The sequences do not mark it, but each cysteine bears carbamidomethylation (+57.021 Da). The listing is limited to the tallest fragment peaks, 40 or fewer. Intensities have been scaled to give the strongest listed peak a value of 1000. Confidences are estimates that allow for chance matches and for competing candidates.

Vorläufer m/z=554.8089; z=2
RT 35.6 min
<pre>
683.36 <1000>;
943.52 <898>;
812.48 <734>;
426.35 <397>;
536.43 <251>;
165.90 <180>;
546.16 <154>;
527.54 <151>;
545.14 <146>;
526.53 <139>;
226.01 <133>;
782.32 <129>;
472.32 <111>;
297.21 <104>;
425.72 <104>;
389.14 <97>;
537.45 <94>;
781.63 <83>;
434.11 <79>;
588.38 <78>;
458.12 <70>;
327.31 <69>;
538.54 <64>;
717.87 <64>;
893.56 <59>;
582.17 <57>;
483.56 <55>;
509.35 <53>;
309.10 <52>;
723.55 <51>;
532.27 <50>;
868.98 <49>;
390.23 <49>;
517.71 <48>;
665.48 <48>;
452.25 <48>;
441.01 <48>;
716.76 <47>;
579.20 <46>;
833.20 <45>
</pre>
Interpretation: KVVVTGVEMF, 99%
Mods: none; Chemical formula: C51H85N11O14S; Monoisotopic mass: 1107.5998 Da; Mass error: +3.1 ppm; Share of listed intensity explained: 67%; Bond coverage: 5 of 9; Protein's organism: Anaerotignum neopropionicum; Order not fixed by the main ion series: K1-V3, G6-E8
Peak annotations: 165.90 = y1, 297.21 = y2, 309.10 = b3-H2O, 327.31 = b3, 426.35 = b4, 472.32 = b9++, 509.35 = b5-H2O, 527.54 = b5, 546.16 = precursor-H2O++, 582.17 = y5, 665.48 = b7-H2O, 683.36 = y6, 782.32 = y7, 812.48 = b8, 943.52 = b9

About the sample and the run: The study's record names Acetobacterium wieringae and Anaerotignum neopropionicum DSM 3847. Experimental condition: strain: Acetobacterium wieringae strain JM + Anaerotignum neopropionicum DSM 3847; material: cell pellet; treatment: carbon monoxide with 20 mM acetate; medium: basal medium with 1 mM formate, 0.1 g/L yeast extract, 20 mM acetate, CO/N2/CO2 (50:30:20) headspace; time: day 15; extract: SDS lysate, in-gel trypsin digest; fraction: gel slice 1. The digest was prepared with trypsin. Fragmentation: CID; instrument: LTQ Orbitrap. Fragment tolerance: 0.5 m/z.